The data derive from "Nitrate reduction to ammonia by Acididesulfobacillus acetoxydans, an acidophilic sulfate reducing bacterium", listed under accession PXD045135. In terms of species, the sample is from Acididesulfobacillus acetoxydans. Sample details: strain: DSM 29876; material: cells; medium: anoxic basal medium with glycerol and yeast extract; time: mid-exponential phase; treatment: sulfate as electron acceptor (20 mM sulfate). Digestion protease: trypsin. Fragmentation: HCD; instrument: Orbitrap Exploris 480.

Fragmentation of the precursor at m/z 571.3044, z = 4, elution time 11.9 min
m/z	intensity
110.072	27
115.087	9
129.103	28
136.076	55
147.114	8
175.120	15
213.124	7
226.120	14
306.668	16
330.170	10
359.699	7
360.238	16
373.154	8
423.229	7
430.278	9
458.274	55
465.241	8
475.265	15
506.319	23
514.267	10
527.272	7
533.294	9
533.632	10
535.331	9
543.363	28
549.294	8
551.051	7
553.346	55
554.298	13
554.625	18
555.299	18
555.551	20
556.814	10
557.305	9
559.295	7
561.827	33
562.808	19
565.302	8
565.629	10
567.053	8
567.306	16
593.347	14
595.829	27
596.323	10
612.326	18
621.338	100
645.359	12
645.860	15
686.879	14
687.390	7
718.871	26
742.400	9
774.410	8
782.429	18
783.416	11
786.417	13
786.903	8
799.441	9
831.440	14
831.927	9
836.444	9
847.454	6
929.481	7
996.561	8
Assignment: RSTIYPQM[Oxidation]VGHTIAVHDGRK, high, 99%
PTMs: oxidation on M8; Error: +5.9 ppm; Bond coverage: 13 of 19; Protein: Small ribosomal subunit protein uS19 (rpsS, A0A8S0Y1Z7); Neutral mass: 2281.188 Da; Order taken from the database: R1-I4, G10-H11, T12-I13, G18-R19
What each peak is: 621.338 b5, 458.274 b4, 136.076 imm Y, 129.103 y1-H2O, 595.829 y11++, 110.072 imm H, 718.871 y13++, 612.326 y5, 782.429 y7, 554.625 y15+++, 360.238 y3, 306.668 y5++, 567.306 precursor-NH3++++ 13C, 645.860 y12++ 13C, 475.265 y4, 593.347 a5, 831.440 y15++, 226.120 internal PQ, 686.879 y13-CH4SO++, 786.417 b14++, 645.359 y12++, 799.441 y15-CH4SO++, 430.278 a4, 996.561 y9, 567.053 precursor-NH3++++, 147.114 y1, 373.154 internal PQM[Oxidation], 359.699 b6++